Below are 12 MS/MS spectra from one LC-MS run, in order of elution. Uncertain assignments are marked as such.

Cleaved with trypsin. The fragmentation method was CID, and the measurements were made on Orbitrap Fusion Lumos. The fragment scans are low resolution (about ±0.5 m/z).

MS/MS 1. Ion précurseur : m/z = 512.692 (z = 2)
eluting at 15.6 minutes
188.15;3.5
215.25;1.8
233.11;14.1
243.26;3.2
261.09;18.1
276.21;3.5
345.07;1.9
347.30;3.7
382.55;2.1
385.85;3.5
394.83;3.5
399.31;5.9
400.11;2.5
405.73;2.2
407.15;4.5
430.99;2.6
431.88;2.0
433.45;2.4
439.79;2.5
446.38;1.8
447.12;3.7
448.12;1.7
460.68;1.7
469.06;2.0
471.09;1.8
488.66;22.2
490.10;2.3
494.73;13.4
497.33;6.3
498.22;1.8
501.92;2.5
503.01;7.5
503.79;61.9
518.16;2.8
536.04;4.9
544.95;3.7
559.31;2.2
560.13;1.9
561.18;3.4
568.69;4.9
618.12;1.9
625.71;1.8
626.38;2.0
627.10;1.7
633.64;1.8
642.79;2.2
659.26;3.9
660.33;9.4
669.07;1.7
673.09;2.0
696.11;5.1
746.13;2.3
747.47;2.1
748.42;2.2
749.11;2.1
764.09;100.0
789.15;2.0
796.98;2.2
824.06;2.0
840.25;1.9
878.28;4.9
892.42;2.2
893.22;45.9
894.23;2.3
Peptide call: MEC[Nethylmaleimide]EMEK
Match confidence: confident
Modified residues: N-ethylmaleimide on C3 | Measured neutral mass: 1023.369 Da | Order taken from the database: none
Assignments:
ion	m/z
y2	276.21
y3	407.15
y4	536.04
y5	764.09
y6	893.22
b2	261.09
b5	749.11
b6	878.28
y4-H2O	518.16
y5-H2O	746.13
a2	233.11
prec-H2O++	503.79
y6 isotope	894.23

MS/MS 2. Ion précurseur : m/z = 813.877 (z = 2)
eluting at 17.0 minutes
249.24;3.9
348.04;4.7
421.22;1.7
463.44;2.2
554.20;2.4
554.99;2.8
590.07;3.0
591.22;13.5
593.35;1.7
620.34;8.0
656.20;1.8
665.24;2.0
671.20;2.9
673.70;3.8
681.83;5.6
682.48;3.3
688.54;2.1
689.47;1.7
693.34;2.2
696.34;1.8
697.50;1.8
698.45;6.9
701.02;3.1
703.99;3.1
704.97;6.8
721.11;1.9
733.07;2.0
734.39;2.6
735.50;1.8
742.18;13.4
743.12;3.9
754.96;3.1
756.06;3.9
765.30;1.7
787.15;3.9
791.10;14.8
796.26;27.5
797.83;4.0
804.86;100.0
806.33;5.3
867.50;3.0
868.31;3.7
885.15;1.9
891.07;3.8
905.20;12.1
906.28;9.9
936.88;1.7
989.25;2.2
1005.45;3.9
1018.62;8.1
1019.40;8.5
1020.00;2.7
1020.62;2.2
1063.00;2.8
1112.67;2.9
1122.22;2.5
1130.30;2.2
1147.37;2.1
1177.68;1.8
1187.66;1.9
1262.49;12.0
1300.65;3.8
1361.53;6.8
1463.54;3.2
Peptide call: QHVNELYSTDEYK as its M+1 isotope
Match confidence: leaning
Alternatives: QHVN[Deamidated]ELYSTDEYK (doubtful)
Measured neutral mass: 1625.739 Da (M+1 peak)
Assignments (best match):
ion	m/z
y4	554.20
y6	742.18
y7	905.20
y8	1018.62
y9	1147.37
y9-NH3	1130.30
b3-NH3	348.04
b5-H2O	590.07
b5-NH3	591.22
a6	693.34
y6 isotope	743.12

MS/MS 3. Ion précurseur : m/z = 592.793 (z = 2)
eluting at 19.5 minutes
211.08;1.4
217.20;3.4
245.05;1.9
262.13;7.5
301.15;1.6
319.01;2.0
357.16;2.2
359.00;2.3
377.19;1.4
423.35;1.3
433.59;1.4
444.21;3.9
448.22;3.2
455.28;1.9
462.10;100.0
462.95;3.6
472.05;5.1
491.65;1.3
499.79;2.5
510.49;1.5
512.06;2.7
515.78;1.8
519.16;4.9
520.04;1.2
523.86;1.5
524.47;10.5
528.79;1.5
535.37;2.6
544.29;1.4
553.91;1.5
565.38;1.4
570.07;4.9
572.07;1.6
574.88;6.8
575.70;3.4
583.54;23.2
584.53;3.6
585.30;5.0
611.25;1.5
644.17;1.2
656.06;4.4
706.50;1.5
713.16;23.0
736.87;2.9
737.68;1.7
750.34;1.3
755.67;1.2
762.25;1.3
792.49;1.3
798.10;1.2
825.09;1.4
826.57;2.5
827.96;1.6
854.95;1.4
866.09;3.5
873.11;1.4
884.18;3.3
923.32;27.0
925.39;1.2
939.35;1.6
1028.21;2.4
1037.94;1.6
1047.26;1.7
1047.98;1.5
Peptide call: FNPIGAHESGR
Match confidence: confident
Modified residues: none | Measured neutral mass: 1183.571 Da | Order taken from the database: S9-R11
Assignments:
ion	m/z
y4	448.22
y5	585.30
y6	656.06
y7	713.16
y7++	357.16
y9	923.32
y9++	462.10
y10++	519.16
b2	262.13
b3	359.00
b4	472.05
b8	866.09
b5-NH3	512.06
a4	444.21
prec-H2O++	583.54

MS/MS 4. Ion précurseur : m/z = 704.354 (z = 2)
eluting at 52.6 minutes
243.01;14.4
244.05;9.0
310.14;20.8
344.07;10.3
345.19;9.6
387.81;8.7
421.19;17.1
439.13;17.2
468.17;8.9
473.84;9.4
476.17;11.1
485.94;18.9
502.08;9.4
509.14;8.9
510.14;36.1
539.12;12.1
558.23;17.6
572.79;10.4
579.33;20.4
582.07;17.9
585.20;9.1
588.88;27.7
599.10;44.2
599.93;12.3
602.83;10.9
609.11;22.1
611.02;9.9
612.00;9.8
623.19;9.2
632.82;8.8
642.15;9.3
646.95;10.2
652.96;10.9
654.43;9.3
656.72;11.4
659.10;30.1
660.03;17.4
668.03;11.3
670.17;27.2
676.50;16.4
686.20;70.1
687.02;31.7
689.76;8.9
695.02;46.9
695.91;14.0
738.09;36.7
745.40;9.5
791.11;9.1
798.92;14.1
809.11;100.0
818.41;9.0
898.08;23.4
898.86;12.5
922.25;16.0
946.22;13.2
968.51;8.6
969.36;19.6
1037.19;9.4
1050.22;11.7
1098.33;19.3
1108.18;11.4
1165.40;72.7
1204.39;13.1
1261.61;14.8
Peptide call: IEDQLAEVAQ[Deamidated]YK
Match confidence: confident
Modified residues: deamidation on Q10 | Measured neutral mass: 1406.693 Da | Order taken from the database: I1-E2, Y11-K12
Assignments:
ion	m/z
y2	310.14
y3	439.13
y4	510.14
y5	609.11
y6	738.09
y7	809.11
y8	922.25
y9	1050.22
y10	1165.40
b2	243.01
b4	485.94
b5	599.10
b6	670.17
b8	898.08
b9	969.36
b10	1098.33
b4-H2O	468.17
b5-NH3	582.07
prec-H2O++	695.02
b5 isotope	599.93

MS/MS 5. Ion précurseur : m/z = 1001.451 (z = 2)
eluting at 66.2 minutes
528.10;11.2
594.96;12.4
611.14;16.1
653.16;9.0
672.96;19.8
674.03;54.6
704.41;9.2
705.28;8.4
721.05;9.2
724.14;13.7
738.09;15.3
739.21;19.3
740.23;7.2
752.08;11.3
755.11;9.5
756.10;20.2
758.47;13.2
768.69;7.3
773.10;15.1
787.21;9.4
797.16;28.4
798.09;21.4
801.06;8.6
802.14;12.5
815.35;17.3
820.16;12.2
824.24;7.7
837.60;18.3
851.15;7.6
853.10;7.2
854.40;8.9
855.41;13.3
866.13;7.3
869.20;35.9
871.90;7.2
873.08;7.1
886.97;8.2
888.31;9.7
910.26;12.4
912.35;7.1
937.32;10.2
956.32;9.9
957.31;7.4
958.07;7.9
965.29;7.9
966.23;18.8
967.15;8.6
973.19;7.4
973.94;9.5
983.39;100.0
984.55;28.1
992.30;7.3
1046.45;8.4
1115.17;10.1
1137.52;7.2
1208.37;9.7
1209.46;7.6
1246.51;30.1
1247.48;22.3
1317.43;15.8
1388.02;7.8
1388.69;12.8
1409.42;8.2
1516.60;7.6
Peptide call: QAASGAGAAAMDELYEQYR
Match confidence: confident
Modified residues: none | Measured neutral mass: 2000.887 Da | Order taken from the database: A2-A6, G7-A8, M11-Y15, E16-R19
Assignments:
ion	m/z
y4	594.96
y9	1246.51
y10	1317.43
y11	1388.69
y13	1516.60
y18++	937.32
b10	756.10
y6-NH3	854.40
y7-NH3	983.39
b10-NH3	739.21
b11-H2O	869.20
prec-H2O++	992.30
y7-NH3 isotope	984.55
y9 isotope	1247.48

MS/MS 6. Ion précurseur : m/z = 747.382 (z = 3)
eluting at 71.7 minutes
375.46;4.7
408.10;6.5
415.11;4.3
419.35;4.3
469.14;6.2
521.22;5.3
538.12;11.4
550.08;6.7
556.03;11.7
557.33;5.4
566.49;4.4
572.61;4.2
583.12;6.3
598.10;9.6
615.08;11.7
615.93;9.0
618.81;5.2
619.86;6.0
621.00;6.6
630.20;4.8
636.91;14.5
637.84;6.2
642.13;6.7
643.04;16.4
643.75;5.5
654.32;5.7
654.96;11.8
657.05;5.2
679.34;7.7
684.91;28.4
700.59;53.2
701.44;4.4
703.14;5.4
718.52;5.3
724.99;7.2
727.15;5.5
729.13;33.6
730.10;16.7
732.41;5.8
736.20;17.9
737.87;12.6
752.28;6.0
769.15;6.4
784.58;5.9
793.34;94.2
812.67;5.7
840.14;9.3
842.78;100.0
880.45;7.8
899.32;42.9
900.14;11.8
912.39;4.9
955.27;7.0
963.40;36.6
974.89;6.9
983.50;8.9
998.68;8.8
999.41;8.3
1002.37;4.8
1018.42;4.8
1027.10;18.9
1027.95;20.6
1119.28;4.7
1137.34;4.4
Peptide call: SVGAQLVNAN[Deamidated]GEAYIHPLETR
Match confidence: fairly confident
Modified residues: deamidation on N10 | Measured neutral mass: 2239.124 Da | Order taken from the database: S1-V2, G11-H16, P17-R21
Assignments:
ion	m/z
y5	615.08
y11++	643.04
y12++	700.59
y13++	736.20
y14++	793.34
y15++	842.78
y16++	899.32
y17++	963.40
y18++	998.68
y19++	1027.10
b6	556.03
b7	654.96
b8	769.15
b9	840.14
b10	955.27
b6-H2O	538.12

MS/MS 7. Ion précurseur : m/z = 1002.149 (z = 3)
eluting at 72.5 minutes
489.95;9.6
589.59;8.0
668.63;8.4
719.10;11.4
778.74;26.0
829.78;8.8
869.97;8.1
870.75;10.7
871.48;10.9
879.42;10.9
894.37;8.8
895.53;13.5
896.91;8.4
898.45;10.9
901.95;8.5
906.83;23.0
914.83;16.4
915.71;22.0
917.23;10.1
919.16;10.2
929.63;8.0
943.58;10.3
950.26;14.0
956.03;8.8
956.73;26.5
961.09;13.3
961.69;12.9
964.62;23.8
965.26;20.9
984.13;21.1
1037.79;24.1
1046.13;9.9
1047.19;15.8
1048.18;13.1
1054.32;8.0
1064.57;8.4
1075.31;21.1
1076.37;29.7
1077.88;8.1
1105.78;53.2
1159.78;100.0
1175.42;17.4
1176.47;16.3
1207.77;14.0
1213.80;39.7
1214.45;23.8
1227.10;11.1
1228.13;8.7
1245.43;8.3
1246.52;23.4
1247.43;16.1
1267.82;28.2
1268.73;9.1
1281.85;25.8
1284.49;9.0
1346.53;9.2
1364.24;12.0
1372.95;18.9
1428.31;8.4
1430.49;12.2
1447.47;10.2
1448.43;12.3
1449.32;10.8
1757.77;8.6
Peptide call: LKEPEVYMDAVGDDLGSTMGNIISASYK as its M+1 isotope
Match confidence: doubtful
Measured neutral mass: 3003.425 Da (M+1 peak)
Assignments:
ion	m/z
y8	895.53
y15++	778.74
y18++	914.83
y19++	950.26
b9	1105.78
b18++	961.09
b20-H2O++	1046.13
b22-H2O++	1159.78

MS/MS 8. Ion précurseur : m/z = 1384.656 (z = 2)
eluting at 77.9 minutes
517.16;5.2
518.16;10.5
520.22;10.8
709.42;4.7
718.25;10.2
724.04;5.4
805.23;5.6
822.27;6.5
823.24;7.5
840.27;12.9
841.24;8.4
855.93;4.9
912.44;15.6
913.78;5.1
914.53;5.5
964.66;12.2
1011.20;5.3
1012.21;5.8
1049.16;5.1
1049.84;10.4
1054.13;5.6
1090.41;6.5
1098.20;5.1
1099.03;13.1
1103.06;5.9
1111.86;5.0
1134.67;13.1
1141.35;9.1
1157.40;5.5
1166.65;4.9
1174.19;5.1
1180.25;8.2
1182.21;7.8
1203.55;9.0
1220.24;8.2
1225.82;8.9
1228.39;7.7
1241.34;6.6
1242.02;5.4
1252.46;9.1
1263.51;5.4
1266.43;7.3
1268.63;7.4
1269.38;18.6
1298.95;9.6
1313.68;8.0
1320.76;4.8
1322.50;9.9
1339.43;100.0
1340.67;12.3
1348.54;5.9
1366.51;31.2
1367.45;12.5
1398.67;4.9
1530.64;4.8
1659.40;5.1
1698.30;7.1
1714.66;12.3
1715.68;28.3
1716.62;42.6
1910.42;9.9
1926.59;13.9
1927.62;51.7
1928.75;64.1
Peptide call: GNASGLAVGLPDGQMGN[Deamidated]SEVGHLNMGAGR as its M+1 isotope
Match confidence: doubtful
Alternatives: GNASGLAVGLPDGQ[Deamidated]MGNSEVGHLNMGAGR as its M+1 isotope (doubtful); GNASGLAVGLPDGQMGNSEVGHLN[Deamidated]MGAGR as its M+1 isotope (doubtful)
Measured neutral mass: 2767.297 Da (M+1 peak)
Assignments (best match):
ion	m/z
y7	718.25
y9	912.44
y15	1530.64
y17	1715.68
y19	1927.62
y19++	964.66
y21++	1049.84
y22++	1099.03
y23++	1134.67
y27++	1298.95
b10	840.27
b27++	1268.63
b9-H2O	709.42
b10-H2O	822.27
b10-NH3	823.24
b10 isotope	841.24
y19 isotope	1928.75

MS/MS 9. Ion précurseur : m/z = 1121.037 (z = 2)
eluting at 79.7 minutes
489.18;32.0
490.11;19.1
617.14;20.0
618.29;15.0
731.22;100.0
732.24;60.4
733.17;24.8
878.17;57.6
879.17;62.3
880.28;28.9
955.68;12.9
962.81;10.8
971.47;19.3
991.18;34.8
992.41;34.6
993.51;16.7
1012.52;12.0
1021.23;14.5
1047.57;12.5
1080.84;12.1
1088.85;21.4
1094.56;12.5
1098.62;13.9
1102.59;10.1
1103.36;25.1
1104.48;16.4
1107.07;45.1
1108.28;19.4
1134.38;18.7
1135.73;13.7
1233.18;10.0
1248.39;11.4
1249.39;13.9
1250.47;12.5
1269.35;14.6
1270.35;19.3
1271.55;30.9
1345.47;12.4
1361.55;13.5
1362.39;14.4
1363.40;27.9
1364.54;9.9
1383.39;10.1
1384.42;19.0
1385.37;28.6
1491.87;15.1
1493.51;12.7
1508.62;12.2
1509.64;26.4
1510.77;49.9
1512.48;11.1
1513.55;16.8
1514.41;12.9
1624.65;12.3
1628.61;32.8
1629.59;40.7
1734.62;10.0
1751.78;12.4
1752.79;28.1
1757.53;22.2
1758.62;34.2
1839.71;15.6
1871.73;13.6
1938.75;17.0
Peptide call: AQVALEDEN[Deamidated]YDLFNQSVQR as its M+1 isotope
Match confidence: tentative
Alternatives: AQVALEDENYDLFNQ[Deamidated]SVQR as its M+1 isotope (doubtful); AQVALEDENYDLFN[Deamidated]QSVQR as its M+1 isotope (doubtful)
Measured neutral mass: 2240.059 Da (M+1 peak)
Assignments (best match):
ion	m/z
y4	489.18
y5	617.14
y6	731.22
y7	878.17
y8	991.18
y10	1269.35
y11	1384.42
y12	1513.55
y13	1628.61
y14	1757.53
y14++	879.17
b10	1134.38
b11	1249.39
b12	1362.39
b13	1509.64
b15	1751.78
b12-NH3	1345.47
b15-NH3	1734.62
y16++ or b9	971.47
y6 isotope	732.24
b11 isotope	1250.47
y12 isotope	1514.41
y13 isotope	1629.59

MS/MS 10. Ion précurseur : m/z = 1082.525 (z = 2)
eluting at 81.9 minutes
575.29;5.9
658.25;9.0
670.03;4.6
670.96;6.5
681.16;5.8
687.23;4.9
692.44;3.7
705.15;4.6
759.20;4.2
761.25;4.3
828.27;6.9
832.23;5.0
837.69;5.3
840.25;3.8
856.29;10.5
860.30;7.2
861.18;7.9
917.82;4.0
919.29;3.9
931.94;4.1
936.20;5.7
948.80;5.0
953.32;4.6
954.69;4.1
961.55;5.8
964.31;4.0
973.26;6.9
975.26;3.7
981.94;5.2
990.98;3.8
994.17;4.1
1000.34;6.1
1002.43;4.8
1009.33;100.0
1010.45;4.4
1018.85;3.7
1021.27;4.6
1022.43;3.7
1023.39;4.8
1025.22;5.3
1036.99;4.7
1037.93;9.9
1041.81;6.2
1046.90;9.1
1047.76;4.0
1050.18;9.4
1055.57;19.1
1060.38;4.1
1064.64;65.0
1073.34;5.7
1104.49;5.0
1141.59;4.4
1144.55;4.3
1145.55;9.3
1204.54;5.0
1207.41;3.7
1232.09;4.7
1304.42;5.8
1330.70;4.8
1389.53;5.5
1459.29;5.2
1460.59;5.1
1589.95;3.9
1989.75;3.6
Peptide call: LQM[Oxidation]GGSDQ[Deamidated]WGNITTGAELIR
Match confidence: doubtful
Alternatives: LQM[Oxidation]GGSDQWGNITTGAELIR as its M+1 isotope (doubtful)
Measured neutral mass: 2163.035 Da
Assignments (best match):
ion	m/z
y6	658.25
y7	759.20
y8	860.30
y9	973.26
y11	1144.55
y12	1330.70
b7	705.15
b12	1304.42
b19	1989.75
b7-H2O	687.23
b9-H2O	1002.43
b10-NH3	1060.38
prec-H2O++	1073.34

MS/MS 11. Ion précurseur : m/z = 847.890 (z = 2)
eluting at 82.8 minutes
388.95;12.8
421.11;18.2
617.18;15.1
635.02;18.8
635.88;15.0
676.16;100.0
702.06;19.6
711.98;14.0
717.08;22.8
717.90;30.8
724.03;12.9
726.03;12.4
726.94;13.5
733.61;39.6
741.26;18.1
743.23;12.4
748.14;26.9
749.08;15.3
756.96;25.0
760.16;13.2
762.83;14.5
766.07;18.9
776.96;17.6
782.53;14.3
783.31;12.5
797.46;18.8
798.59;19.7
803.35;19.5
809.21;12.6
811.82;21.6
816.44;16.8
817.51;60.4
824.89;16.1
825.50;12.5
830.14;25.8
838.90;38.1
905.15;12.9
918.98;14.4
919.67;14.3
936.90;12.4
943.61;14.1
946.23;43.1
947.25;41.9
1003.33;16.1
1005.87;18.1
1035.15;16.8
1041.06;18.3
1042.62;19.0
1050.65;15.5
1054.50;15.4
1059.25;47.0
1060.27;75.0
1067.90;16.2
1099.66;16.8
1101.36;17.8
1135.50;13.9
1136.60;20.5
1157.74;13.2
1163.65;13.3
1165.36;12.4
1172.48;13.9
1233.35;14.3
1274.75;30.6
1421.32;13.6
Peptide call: YENDIIC[Nethylmaleimide]SEIDVR as its M+1 isotope
Match confidence: fairly confident
Modified residues: N-ethylmaleimide on C7 | Measured neutral mass: 1693.765 Da (M+1 peak) | Order taken from the database: Y1-D4, C7-R13
Assignments:
ion	m/z
y7	946.23
y8	1059.25
y9	1172.48
b5	635.02
b6	748.14
b3-H2O or y3	388.95
b6 isotope	749.08

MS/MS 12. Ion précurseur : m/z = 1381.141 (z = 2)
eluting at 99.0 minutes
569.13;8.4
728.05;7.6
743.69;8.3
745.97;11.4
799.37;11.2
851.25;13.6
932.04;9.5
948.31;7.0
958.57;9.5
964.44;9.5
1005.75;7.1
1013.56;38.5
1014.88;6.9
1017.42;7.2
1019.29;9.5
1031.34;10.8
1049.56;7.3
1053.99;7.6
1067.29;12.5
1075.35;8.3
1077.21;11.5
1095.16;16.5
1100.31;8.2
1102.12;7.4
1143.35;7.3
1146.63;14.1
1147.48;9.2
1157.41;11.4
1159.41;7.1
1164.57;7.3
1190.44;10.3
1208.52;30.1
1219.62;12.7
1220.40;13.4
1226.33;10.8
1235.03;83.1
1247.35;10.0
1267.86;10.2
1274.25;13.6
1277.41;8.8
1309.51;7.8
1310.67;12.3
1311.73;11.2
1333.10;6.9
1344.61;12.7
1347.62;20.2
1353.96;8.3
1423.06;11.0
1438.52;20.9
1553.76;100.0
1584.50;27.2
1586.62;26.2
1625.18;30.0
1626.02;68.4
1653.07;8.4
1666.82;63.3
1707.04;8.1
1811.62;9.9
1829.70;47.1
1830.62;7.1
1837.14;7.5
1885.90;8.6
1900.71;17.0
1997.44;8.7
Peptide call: EYPEGAVDAYIN[Deamidated]GTSTQIDYTDPIK
Match confidence: fairly confident
Modified residues: deamidation on N12 | Measured neutral mass: 2760.267 Da | Order taken from the database: E1-Y2, P3-V7, G13-Q17, D19-K25
Assignments:
ion	m/z
y7	851.25
y8	964.44
y13	1438.52
y14	1553.76
y15	1666.82
y16	1829.70
y17	1900.71
y23++	1235.03
b7	745.97
b9	932.04
b10	1095.16
b11	1208.52
y9-NH3	1075.35
y16-H2O	1811.62
b7-H2O	728.05
b10-H2O	1077.21
b11-H2O	1190.44
a10	1067.29
y16 isotope	1830.62